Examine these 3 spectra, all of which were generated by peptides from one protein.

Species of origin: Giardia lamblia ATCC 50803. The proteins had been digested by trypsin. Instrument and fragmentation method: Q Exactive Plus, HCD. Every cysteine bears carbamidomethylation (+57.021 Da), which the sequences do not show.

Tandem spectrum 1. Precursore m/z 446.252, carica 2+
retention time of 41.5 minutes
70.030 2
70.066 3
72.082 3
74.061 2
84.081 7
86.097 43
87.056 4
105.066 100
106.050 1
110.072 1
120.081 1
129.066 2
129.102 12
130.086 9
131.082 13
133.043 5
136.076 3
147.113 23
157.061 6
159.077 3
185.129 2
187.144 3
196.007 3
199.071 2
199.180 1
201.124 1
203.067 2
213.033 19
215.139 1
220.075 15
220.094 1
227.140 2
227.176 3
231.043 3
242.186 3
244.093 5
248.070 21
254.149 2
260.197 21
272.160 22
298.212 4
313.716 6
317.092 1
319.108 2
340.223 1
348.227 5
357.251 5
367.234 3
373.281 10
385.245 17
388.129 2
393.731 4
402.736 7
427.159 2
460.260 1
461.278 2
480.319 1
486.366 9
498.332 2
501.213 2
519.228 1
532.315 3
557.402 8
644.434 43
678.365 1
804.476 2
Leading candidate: SCSALLLK
Chance of being right: 99%
Fragment matches:
mz,ion
147.113,y1
260.197,y2
373.281,y3
486.366,y4
557.402,y5
644.434,y6
402.736,y7^2+
248.070,b2
519.228,b5
129.102,y1-H2O
130.086,y1-NH3
242.186,y2-H2O
313.716,y6-H2O^2+
393.731,y7-H2O^2+
317.092,b3-H2O
388.129,b4-H2O
501.213,b5-H2O
220.075,a2
131.082,SA-CO internal
159.077,SA internal
185.129,AL internal
199.180,LL-CO internal
227.176,LL internal
254.149,SAL-H2O internal
272.160,SAL internal
298.212,ALL internal
319.108,CSA internal
385.245,SALL internal
84.081,imm. K-NH3
86.097,imm. L/I
133.043,imm. C(cam)

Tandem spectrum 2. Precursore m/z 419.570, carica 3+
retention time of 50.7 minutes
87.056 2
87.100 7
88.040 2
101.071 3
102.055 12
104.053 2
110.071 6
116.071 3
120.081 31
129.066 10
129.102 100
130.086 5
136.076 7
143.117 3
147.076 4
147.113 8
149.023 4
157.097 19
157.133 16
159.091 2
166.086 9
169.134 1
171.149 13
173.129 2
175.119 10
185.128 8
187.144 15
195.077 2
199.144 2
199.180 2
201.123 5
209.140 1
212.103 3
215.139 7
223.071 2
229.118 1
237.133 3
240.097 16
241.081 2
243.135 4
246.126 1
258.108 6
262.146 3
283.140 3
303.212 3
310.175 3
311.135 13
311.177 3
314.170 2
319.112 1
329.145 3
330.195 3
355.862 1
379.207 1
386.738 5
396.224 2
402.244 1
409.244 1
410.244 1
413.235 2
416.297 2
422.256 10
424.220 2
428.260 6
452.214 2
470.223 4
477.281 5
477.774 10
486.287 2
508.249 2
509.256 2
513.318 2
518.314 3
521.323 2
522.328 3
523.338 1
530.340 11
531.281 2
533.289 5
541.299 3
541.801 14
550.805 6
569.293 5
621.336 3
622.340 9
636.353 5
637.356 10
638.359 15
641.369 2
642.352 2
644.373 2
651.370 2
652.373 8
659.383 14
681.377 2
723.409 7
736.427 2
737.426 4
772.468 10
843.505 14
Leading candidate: GVEQALENIRK
Chance of being right: 99%
Fragment matches:
mz,ion
147.113,y1
303.212,y2
416.297,y3
530.340,y4
659.383,y5
330.195,y5^2+
772.468,y6
386.738,y6^2+
843.505,y7
422.256,y7^2+
486.287,y8^2+
550.805,y9^2+
157.097,b2
130.086,y1-NH3
513.318,y4-NH3
641.369,y5-H2O
642.352,y5-NH3
477.281,y8-H2O^2+
477.774,y8-NH3^2+
541.801,y9-H2O^2+
129.102,a2
311.135,EQA-H2O internal
314.170,ALE internal
329.145,EQA internal
87.056,imm. N
101.071,imm. Q
102.055,imm. E

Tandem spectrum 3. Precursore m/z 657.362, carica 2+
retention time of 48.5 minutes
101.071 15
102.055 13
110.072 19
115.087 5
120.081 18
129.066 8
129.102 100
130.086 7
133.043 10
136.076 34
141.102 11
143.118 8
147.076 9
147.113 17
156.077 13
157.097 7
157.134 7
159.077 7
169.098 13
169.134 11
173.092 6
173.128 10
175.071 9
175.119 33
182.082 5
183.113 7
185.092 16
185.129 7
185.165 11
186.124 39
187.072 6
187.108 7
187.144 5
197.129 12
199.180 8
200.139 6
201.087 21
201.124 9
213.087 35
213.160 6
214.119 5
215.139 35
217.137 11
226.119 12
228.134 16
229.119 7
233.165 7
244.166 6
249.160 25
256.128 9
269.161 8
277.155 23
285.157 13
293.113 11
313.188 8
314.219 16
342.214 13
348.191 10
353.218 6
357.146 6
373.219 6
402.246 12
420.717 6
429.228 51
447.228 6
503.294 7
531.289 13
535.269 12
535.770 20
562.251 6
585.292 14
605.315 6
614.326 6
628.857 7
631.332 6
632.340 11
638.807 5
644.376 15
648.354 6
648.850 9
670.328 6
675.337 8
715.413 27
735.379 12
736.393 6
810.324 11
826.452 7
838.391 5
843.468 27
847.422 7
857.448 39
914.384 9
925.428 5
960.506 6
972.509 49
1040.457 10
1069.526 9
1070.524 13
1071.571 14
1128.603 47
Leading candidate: GKGVEQALENIR
Chance of being right: 99%
Fragment matches:
mz,ion
175.119,y1
402.246,y3
531.289,y4
644.376,y5
715.413,y6
843.468,y7
972.509,y8
1071.571,y9
1128.603,y10
628.857,y11^2+
186.124,b2
342.214,b4
169.098,b2-NH3
226.119,b3-NH3
314.219,a4
648.354,precursor-H2O^2+
648.850,precursor-NH3^2+
313.188,QAL internal
101.071,imm. Q
102.055,imm. E

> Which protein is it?
phosphopyruvate hydratase (GL50803_0011118, E2RTS6, Giardia intestinalis).

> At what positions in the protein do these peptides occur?
GKGVEQALENIR (63-74), GVEQALENIRK (65-75), SCSALLLK (354-361).

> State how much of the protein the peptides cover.
Of the 445 residues in the protein, the peptides cover 21, or 5%.